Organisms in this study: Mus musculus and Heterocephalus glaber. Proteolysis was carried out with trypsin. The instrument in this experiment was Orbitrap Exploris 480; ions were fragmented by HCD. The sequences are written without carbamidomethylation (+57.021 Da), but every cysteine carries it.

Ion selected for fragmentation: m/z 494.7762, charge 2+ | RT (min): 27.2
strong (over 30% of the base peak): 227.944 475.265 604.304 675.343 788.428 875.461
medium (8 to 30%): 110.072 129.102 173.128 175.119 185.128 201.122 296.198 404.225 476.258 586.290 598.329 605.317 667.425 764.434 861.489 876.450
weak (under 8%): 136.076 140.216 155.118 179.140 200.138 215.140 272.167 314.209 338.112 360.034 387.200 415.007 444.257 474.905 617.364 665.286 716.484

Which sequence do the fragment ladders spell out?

Converting the precursor at m/z 494.7762 (2+) to neutral mass gives 987.538 Da.

The y series goes from the C-terminus, and its starting value is water plus a proton (19.018):
y1 175.119: +156.101 = R
y ion 404.225: +229.106 = perhaps Q + T (order unknown)
y ion 475.265: +71.040 = A
y ion 604.304: +129.039 = E
y ion 675.343: +71.039 = A
y ion 788.428: +113.085 = L/I
y ion 875.461: +87.033 = S
Gap between the last y ion and the whole peptide (MH+): 113.08 = L/I

b series, N-terminal end first, starting from the mass of a proton (1.007):
b2 201.122: +200.115 = perhaps L/I + S, or T + V (order unknown)
b3 314.209: +113.087 = L/I

From these steps alone: LSLAEA[gap 229.106]R. Read L as L or I.

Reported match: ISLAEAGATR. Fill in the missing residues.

The gap of 229.106 is GAT, calculated 229.106.
The whole peptide comes to 987.535 Da, against 987.538 measured.

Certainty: near certain, 99%
Ions assigned:
173.13: a2
175.12: y1
185.13: internal LA
201.12: b2
296.20: b3-H2O
314.21: b3
387.20: y4-NH3
404.23: y4
475.27: y5
586.29: y6-H2O
604.30: y6
675.34: y7
788.43: y8
875.46: y9